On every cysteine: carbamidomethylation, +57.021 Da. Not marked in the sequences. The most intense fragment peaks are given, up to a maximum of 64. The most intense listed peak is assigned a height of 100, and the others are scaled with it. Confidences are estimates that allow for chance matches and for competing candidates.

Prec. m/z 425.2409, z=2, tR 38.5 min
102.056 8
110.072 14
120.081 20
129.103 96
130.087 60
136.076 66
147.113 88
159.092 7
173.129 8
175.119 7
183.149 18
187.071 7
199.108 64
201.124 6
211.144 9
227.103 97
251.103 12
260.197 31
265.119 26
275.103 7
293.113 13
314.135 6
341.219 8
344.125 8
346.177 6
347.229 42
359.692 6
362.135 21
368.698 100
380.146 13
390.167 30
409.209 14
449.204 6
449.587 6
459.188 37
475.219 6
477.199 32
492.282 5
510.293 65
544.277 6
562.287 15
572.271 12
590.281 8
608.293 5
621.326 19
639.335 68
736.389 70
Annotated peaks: y1 at 147.113 | y2 at 260.197 | b2 at 265.119 | b3 at 380.146 | b4 at 477.199 | b5 at 590.281 | y1-H2O at 129.103 | y1-NH3 at 130.087 | b3-H2O at 362.135 | b4-H2O at 459.188 | b5-H2O at 572.271 | a4 at 449.204 | a5 at 562.287 | immonium Y at 136.076
Assignment: TYDPLIK
Confidence in the match: 0.90
Molecular formula: C40H64N8O12
Monoisotopic mass: 848.4644 Da
Error: +3.4 ppm
Share of listed intensity explained: 40%
Backbone bonds with an ion: 5 of 6
Protein: Semaphorin 3D (SEMA3D, A0A9L0R1D2)
Protein's organism: Equus caballus
Residues the ladder does not order: T1-Y2

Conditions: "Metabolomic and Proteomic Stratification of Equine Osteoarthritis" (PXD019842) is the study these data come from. Material from Equus caballus was analysed. Experimental condition: material: synovial fluid; extract: ProteoMiner depleted. The enzyme used for digestion was trypsin. The peptides were measured on Q Exactive.